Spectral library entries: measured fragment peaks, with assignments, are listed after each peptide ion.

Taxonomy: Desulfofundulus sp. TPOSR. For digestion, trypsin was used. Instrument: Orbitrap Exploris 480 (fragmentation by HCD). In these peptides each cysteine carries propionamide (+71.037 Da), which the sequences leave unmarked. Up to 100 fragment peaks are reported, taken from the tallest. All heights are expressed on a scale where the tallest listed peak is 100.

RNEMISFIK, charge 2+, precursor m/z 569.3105
110.072[2]; 120.081[58] imm F;
129.103[28] y1-H2O; 130.087[25] y1-NH3;
135.199[1]; 147.098[2];
147.113[61] y1; 157.109[2];
207.114[3] internal SF-CO; 212.679[1];
233.166[3]; 235.109[3] internal SF;
242.188[3] y2-H2O; 260.198[22] y2;
322.663[2] b5++; 357.174[9] b6-H2O++;
366.183[7] b6++; 400.196[5] b3;
407.266[4] y3; 494.300[6] y4;
529.790[1]; 531.238[11] b4;
560.301[5] p-H2O++; 560.801[12] p-NH3++;
616.323[7] a5; 644.321[16] b5;
696.325[1]; 703.355[3] a6;
713.342[28] b6-H2O; 713.470[1];
731.354[49] b6; 738.421[1] y6;
808.393[2]; 833.405[3];
848.408[4]; 850.427[37] a7;
860.410[3] b7-H2O; 861.396[5] b7-NH3;
862.413[2]; 877.436[1];
878.423[100] b7; 878.650[3];
946.472[2]; 963.511[40] a8;
974.487[2] b8-NH3; 981.503[3] y8;
991.506[38] b8; 1008.530[4]
Confidence: very strong

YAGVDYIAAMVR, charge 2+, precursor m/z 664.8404
104.279[4]; 104.390[1];
119.050[1]; 120.082[1];
121.613[1]; 121.623[2];
121.734[1]; 129.103[15] internal GV-CO;
129.113[1] imm R; 136.076[57] imm Y;
143.119[1]; 157.098[3] internal GV;
157.135[1]; 175.119[7] y1;
199.182[1]; 200.140[1];
207.114[48] a2; 228.136[3] internal AGV;
233.093[1]; 235.109[39] b2;
235.140[1]; 249.161[1];
251.104[2] internal DY-CO; 257.162[2] y2-NH3;
272.126[6] internal GVD; 274.124[1] internal AAM;
274.190[3] y2; 279.100[2] internal DY;
292.131[41] b3; 292.173[2];
327.134[3]; 343.163[5] internal AGVD;
345.194[1]; 353.148[2];
363.204[21] a4; 388.200[1] y3-NH3;
391.201[3] b4; 392.182[1] internal DYI;
405.230[6] y3; 407.199[1];
435.188[2] internal GVDY; 440.213[2];
460.223[3]; 461.205[3];
463.220[1] internal DYIA; 476.268[13] y4;
478.232[3] a5; 488.217[3] b5-H2O;
500.296[1]; 506.227[7] b5;
520.261[1]; 530.276[1] y5-NH3;
534.261[2]; 547.304[44] y5;
547.412[2]; 570.226[2];
588.307[1]; 619.307[2];
624.277[2]; 641.302[2];
647.324[1]; 656.337[1];
660.389[35] y6; 669.292[2] b6;
788.436[1]; 823.299[1];
823.453[43] y7; 823.653[2];
890.484[2]; 920.478[2] y8-H2O;
921.468[1]; 938.481[100] y8;
939.723[2]; 1000.568[1];
1003.567[1]; 1037.554[11] y9;
1076.580[1]; 1094.264[2];
1094.571[70] y10; 1094.884[1];
1101.615[2]; 1118.604[1];
1165.612[18] y11
Confidence: very strong

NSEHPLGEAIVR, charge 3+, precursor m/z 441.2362
102.056[10] imm E; 110.072[13] imm H;
120.082[5]; 129.103[19];
130.088[2]; 133.935[2];
136.063[3]; 136.065[2];
136.076[97]; 142.545[2];
145.747[2]; 147.114[6];
157.135[4]; 159.487[3];
174.089[3] a2; 175.119[10] y1;
183.150[3]; 186.125[9];
193.099[3]; 194.142[4] y3++;
217.083[6]; 247.648[3];
249.161[58]; 249.193[3];
260.198[16]; 267.109[3];
274.189[16] y2; 277.157[11];
308.642[4]; 346.126[21];
354.145[4] internal SEH; 371.231[4];
387.274[15] y3; 389.241[5];
403.685[3]; 427.758[5] y8++;
431.216[4]; 434.134[5];
458.309[19] y4; 459.210[7] b9-H2O++;
482.305[4]; 487.281[5] y9-H2O++;
518.286[4]; 581.381[8];
582.385[15]; 583.282[2];
587.344[3] y5; 588.250[5];
589.268[2]; 602.250[3];
604.325[4] y11++; 605.316[100];
626.370[4] y6-H2O; 644.377[15] y6;
695.468[4]; 700.392[5];
701.294[3]; 718.401[40];
757.462[4] y7; 805.363[4];
854.510[26] y8
Confidence: very strong

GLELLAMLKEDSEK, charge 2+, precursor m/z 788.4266
102.055[18] imm E; 104.053[15] imm M;
110.072[17]; 120.081[26];
129.103[100] y1-H2O; 136.077[30];
139.564[11]; 143.119[18] a2;
147.113[15] y1; 159.093[20];
171.115[32] b2; 173.128[13];
175.120[22]; 185.165[15];
186.089[18]; 215.139[12];
272.978[11]; 300.158[44] b3;
369.185[13]; 413.243[31] b4;
522.315[26]; 526.324[18] b5;
538.909[15]; 582.313[19] y10++;
601.332[15]; 629.338[21];
630.013[19]; 645.368[17];
703.371[18] y12++; 729.422[12];
735.366[13]; 779.422[16] p-H2O++;
825.966[57]; 832.862[27];
833.861[32]; 848.441[17] y7;
944.512[14]; 952.532[19];
979.482[43] y8; 980.467[16];
983.431[21]; 1050.519[77] y9;
1096.528[21]; 1097.547[19];
1163.604[47] y10; 1277.681[15]
Confidence: very strong

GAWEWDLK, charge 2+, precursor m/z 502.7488
101.071[44] a2; 101.079[3];
102.056[2] imm E; 114.902[2];
120.081[2]; 127.619[2];
128.083[3]; 129.066[18] b2;
129.103[15] y1-H2O; 130.066[13];
130.086[8] y1-NH3; 132.082[11];
132.093[2]; 136.076[2];
143.119[2]; 145.739[2];
147.114[23] y1; 159.075[2];
159.078[1]; 159.092[100] imm W;
159.110[2]; 170.061[12];
184.685[2]; 187.088[14];
216.102[5]; 225.103[3];
230.129[3] internal AW-CO; 242.188[3] y2-H2O;
258.124[5] internal AW; 260.198[47] y2;
270.126[2]; 288.136[7] internal WE-CO;
298.121[4] internal WE-H2O; 299.104[7];
302.116[5] internal WD; 303.114[2];
315.146[8] b3; 316.130[15] internal WE;
351.684[5]; 375.225[14] y3;
407.201[12]; 413.148[6] internal EWD-H2O;
415.201[3] internal WDL; 416.207[28];
430.203[10] y6-NH3++; 431.159[9] internal EWD;
438.718[8] y6++; 444.190[3] b4;
475.864[2]; 485.176[2];
498.241[2]; 510.271[2];
544.244[3] internal EWDL; 554.206[7];
555.201[2]; 561.306[46] y4;
572.218[6]; 582.211[3];
600.211[6]; 617.240[7] internal WEWD;
645.134[2]; 672.338[15] y5-H2O;
685.300[2]; 690.197[3];
690.349[66] y5; 702.333[2];
728.316[3]; 730.333[4];
745.360[2]; 840.694[2];
859.396[2] y6-NH3; 863.009[2];
876.430[41] y6
Confidence: very strong